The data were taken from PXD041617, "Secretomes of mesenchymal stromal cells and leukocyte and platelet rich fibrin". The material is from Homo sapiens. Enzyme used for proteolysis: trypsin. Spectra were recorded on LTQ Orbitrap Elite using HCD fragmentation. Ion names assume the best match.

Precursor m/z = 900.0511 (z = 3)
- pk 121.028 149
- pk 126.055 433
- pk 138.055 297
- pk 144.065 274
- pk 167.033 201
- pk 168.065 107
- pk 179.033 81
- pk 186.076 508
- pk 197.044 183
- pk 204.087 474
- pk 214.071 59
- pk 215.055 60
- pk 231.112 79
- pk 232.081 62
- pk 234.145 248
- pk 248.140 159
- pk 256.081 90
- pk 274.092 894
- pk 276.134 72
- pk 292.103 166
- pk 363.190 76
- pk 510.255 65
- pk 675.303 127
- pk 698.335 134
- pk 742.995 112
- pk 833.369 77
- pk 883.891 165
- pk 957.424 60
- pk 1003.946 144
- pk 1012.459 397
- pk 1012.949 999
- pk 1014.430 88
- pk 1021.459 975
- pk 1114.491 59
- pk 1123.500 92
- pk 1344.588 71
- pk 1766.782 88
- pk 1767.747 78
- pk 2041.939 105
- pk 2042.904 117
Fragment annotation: Y0++ (1021.459) | oxonium NeuAc-H2O (274.092) | oxonium HexNAc-H2O (186.076) | oxonium HexNAc (204.087) | oxonium HexNAc fragment (138.055) | oxonium HexNAc fragment (144.065) | y2 (234.145) | oxonium NeuAc (292.103) | y16++ (883.891) | a2 (248.140) | y6 (698.335) | oxonium HexNAc-2H2O (168.065) | y10-NH3 (1123.500) | y16 (1766.782) | y15++ (833.369) | y3 (363.190) | b2 (276.134) | b12 (1344.588) | y4 (510.255) | y17++ (957.424)
Likeliest peptide: QFTSSTSYNRGDSTFESK with O-linked sugar of composition HexNAc1Hex1NeuAc1 (+656.228 Da); the site is not settled 0.90
Neutral mass: 2697.131 Da